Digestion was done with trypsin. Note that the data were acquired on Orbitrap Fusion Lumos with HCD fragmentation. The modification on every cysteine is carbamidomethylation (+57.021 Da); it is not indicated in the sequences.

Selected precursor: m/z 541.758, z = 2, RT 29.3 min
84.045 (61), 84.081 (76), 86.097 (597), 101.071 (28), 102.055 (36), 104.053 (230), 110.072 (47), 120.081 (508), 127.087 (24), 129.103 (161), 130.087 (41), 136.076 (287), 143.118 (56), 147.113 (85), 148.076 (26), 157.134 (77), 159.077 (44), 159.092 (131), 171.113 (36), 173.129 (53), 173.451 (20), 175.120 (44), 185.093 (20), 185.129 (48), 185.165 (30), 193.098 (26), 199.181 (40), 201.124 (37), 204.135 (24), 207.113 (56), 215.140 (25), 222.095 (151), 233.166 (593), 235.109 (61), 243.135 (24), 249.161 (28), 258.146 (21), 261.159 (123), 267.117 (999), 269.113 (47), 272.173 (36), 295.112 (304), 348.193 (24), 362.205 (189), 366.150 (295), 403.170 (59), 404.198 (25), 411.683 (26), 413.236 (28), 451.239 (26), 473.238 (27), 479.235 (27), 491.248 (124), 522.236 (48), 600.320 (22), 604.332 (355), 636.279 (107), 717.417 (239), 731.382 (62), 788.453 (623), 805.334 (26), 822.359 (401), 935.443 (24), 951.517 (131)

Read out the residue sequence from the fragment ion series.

Precursor (2+) at m/z 541.758: neutral mass 1081.501 Da.

y series, read from the C-terminus, starting from water plus a proton (19.018):
y1 147.113: +128.095 = K
y3 362.205: +215.092 = a gap consistent with N + T, or Q + S
y4 522.236: +160.031 = C(+57.02)
y5 636.279: +114.043 = N
y6 822.359: +186.080 = W
y7 935.443: +113.084 = L/I
Step from the final y ion to the whole peptide (MH+): 147.07 = F

These steps get as far as FLWNC[gap 215.092]K, leaving the gaps open. I and L are not distinguished.

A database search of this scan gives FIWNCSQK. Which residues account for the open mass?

The gap of 215.092 is SQ, calculated 215.091.
Its calculated mass is 1081.502 Da, and the precursor gives 1081.501.

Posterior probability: 99%
Fragment ions:
86.097  imm. L/I
233.166  a2
120.081  imm. F
822.359  y6
362.205  y3
129.103  y1-H2O
159.092  imm. W
261.159  b2
636.279  y5
147.113  y1
84.081  imm. K-NH3
84.045  imm. Q-NH3
403.170  y6-NH3²⁺
522.236  y4
130.087  y1-NH3
101.071  imm. Q
411.683  y6²⁺
805.334  y6-NH3
935.443  y7
258.146  y2-NH3
Further peaks fit a co-eluting peptide: MYAIIETGGK (2+, m/z 541.78): y2 204.135, b2 295.112, b3 366.150, b4 479.235, y5 491.248, y6 604.332, y7 717.417, y8 788.453, y9 951.517